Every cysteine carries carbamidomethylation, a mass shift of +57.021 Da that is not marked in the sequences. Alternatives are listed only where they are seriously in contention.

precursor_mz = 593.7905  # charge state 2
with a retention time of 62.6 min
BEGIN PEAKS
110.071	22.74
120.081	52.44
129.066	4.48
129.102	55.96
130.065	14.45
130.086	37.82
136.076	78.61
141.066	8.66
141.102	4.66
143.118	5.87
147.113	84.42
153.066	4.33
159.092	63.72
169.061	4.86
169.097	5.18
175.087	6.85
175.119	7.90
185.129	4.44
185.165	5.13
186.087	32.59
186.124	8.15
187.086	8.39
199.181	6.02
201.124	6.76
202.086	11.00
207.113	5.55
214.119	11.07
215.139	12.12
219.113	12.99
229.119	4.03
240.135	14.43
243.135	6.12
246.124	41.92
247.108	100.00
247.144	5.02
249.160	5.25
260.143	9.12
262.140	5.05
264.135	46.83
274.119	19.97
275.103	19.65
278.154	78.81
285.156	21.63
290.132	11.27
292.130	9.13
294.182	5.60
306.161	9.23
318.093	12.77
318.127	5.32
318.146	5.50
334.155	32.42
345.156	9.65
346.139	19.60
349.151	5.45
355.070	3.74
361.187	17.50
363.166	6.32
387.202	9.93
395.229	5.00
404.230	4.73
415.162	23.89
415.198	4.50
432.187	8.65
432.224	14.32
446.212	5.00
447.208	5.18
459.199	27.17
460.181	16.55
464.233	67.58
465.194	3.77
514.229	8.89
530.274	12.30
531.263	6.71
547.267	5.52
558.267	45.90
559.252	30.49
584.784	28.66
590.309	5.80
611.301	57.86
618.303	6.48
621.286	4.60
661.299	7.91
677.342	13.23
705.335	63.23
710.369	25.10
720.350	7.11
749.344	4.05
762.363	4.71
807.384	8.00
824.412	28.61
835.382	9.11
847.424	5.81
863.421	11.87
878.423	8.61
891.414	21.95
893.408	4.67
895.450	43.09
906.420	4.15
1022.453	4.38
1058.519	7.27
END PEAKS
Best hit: QYANVFWMK (confidence 99%)
Chemical formula: C57H79N13O13S; Theoretical neutral mass: 1185.5641 Da; Error: +2.0 ppm; Explained intensity: 70%; Bonds covered: 8 of 8; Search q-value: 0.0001; Protein match: Tryptophan synthase beta chain (trpB, A0A857DIZ4); Observed mass: 1185.566 Da
Peak annotations:
120.081 immonium F
129.102 y1-H2O
130.086 y1-NH3
136.076 immonium Y
147.113 y1
159.092 immonium W
186.087 int AN
186.124 int NV-CO
214.119 int NV
247.144 int VF
260.143 y2-H2O
264.135 a2
274.119 b2-H2O
275.103 b2-NH3
278.154 y2
285.156 int ANV
290.132 int WM-CO
292.130 b2
306.161 int FW-CO
318.127 int WM
334.155 int FW
345.156 b3-H2O
346.139 b3-NH3
349.151 int YAN
361.187 int NVF
363.166 b3
432.224 int ANVF
447.208 y3-NH3
459.199 b4-H2O
460.181 b4-NH3
464.233 y3
465.194 int FWM
547.267 int NVFW
558.267 b5-H2O
559.252 b5-NH3
584.784 parent-H2O++
611.301 y4
705.335 b6-H2O
710.369 y5
807.384 y6-NH3
824.412 y6
878.423 y7-NH3
891.414 b7-H2O
895.450 y7
1022.453 b8-H2O
1058.519 y8

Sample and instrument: The sample was prepared from Dehalobacter restrictus. Cell-free extracts and soluble and membrane fractions from cultures grown on H2 with tetrachloroethene were analysed by discovery shotgun proteomics. These runs guided peptide selection for a targeted, heavy-peptide quantification. The proteins underwent trypsin digestion. Instrument: Orbitrap Exploris 480 (fragmentation by HCD).